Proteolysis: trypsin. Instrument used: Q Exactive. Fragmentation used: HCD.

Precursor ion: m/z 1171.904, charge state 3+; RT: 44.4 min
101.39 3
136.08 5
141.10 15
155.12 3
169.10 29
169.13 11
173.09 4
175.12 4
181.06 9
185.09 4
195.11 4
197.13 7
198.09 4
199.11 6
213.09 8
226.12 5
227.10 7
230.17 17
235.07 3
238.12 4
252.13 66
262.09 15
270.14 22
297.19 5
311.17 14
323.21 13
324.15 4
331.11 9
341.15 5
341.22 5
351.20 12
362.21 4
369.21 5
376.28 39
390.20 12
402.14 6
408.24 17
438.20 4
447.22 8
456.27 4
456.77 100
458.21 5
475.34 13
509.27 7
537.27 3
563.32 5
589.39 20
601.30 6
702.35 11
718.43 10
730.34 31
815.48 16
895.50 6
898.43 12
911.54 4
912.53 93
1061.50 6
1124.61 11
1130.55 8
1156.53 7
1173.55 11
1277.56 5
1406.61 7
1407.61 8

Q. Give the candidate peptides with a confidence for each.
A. (+229.16)-C(+57.02)GPGEPAYTDEPVNM(+15.99)SAPATVPDPPENVK(+229.16) - 0.99

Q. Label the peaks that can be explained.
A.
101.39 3 n/a
136.08 5 imm(Y)
141.10 15 int(PA-CO)
155.12 3 n/a
169.10 29 int(PA)
169.13 11 int(PV-CO)
173.09 4 int(AT)
175.12 4 n/a
181.06 9 n/a
185.09 4 int(PD-CO)
195.11 4 int(PP)
197.13 7 int(PV)
198.09 4 n/a
199.11 6 int(EP-CO)
213.09 8 int(PD)
226.12 5 n/a
227.10 7 int(EP)
230.17 17 cleaved tag
235.07 3 int(M(+15.99)S)
238.12 4 n/a
252.13 66 int(PAT-H2O)
262.09 15 int(NM(+15.99))
270.14 22 int(PAT)
297.19 5 n/a
311.17 14 int(PVN)
323.21 13 n/a
324.15 4 int(PPE)
331.11 9 n/a
341.15 5 int(PEN)
341.22 5 n/a
351.20 12 y4-NH3++
362.21 4 a1
369.21 5 int(PATV)
376.28 39 y1
390.20 12 b1
402.14 6 n/a
408.24 17 y5++
438.20 4 int(PPEN)
447.22 8 b2
456.27 4 n/a
456.77 100 y6++
458.21 5 int(PVNM(+15.99))
475.34 13 y2
509.27 7 n/a
537.27 3 int(PPENV)
563.32 5 n/a
589.39 20 y3
601.30 6 b4
702.35 11 a5
718.43 10 y4
730.34 31 b5
815.48 16 y5
895.50 6 y6-NH3
898.43 12 b7
911.54 4 n/a
912.53 93 y6
1061.50 6 b8
1124.61 11 y8
1130.55 8 n/a
1156.53 7 n/a
1173.55 11 n/a
1277.56 5 b10
1406.61 7 b11
1407.61 8 b11 iso1

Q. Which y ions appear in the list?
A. y1, y2, y3, y4, y5, y6 and y8.

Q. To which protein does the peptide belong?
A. Titin (Ttn, A2ASS6), residues 15356 to 15384.

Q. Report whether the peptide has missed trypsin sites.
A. None were missed.

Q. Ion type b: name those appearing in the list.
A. b1, b2, b4, b5, b7, b8, b10 and b11.